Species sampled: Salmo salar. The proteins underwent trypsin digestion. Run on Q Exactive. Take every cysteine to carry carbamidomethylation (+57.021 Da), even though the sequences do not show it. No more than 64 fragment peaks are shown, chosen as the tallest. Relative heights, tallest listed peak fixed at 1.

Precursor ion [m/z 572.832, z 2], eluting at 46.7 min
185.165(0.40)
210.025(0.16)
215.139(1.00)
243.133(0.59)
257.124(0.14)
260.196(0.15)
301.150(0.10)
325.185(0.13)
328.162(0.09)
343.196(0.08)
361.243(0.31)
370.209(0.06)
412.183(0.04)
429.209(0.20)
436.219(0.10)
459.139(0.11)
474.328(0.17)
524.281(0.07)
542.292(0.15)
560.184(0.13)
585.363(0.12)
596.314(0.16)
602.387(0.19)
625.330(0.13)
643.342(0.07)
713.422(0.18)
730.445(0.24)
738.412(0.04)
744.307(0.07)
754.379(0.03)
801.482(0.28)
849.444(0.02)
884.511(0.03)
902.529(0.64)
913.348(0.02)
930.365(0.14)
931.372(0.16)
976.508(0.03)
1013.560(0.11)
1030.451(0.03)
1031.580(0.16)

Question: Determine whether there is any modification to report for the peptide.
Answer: No reportable modification.

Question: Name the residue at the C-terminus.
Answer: It is lysine (K).

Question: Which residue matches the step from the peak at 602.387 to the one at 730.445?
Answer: Spacing 128.058 -> glutamine (Q), residue mass 128.059.

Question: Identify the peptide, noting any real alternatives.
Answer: {"IETAQQITIK": "99%"}

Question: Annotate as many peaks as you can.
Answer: 215.139 is a2+, 243.133 is b2+, 257.124 is QQ internal, 260.196 is y2+, 301.150 is TAQ internal, 325.185 is QIT-H2O internal, 328.162 is AQQ internal, 343.196 is QIT internal, 361.243 is y3+, 370.209 is QQI internal, 429.209 is TAQQ internal, 474.328 is y4+, 585.363 is y5-NH3+, 602.387 is y5+, 713.422 is y6-NH3+, 730.445 is y6+, 801.482 is y7+, 884.511 is y8-H2O+, 902.529 is y8+, 1013.560 is y9-H2O+, 1031.580 is y9+

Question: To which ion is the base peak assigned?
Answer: The ion at m/z 215.139 is a2+, corresponding to the first 2 residues (IE), charge 1+, minus CO.